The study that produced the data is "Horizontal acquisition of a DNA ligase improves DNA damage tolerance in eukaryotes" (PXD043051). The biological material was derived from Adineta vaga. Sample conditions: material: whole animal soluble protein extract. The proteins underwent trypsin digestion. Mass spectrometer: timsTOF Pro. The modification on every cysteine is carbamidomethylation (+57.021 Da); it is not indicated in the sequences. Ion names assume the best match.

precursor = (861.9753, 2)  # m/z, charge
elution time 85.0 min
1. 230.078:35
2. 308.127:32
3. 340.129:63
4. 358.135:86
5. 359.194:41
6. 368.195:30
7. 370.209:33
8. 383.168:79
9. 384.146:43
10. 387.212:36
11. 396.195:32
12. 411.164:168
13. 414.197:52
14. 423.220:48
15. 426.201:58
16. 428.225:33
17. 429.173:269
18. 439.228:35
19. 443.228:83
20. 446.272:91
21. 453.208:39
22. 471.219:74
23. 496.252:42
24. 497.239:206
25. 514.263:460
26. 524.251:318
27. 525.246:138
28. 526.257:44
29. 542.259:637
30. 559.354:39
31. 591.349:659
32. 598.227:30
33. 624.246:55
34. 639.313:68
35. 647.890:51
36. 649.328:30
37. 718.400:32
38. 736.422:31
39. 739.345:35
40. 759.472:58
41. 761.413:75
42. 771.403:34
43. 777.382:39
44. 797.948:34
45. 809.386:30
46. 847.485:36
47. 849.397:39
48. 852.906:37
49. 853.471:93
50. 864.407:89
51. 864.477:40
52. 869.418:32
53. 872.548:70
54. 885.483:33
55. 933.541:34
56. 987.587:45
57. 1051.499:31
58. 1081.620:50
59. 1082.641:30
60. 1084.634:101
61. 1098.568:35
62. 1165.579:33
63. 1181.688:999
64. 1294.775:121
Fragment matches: [(1181.69, "y11+"), (591.35, "y11++"), (542.26, "b7+"), (514.26, "a7+"), (524.25, "b7-H2O+"), (429.17, "b6+"), (411.16, "b6-H2O+"), (1294.78, "y12+"), (1084.63, "y10+"), (446.27, "y4+"), (358.14, "b5+"), (872.55, "y8+"), (639.31, "b8+"), (340.13, "b5-H2O+"), (759.47, "y7+"), (647.89, "y12++"), (987.59, "y9+"), (559.35, "y5+"), (230.08, "GN(+0.98)G internal"), (797.95, "y16++"), (1051.50, "b12+")]
Sequence: AGN(+0.98)GGALPPDLSLITLGR
Confidence in the match: 95%
Could also be: none
Formula: C75H127N21O25; Calculated mass: 1721.9312 Da; Precursor mass error: +2.8 ppm; Backbone bonds with an ion: 11 of 17; Measured neutral mass: 1721.936 Da; Order taken from the database: A1-G2, N3-G5, T15-R18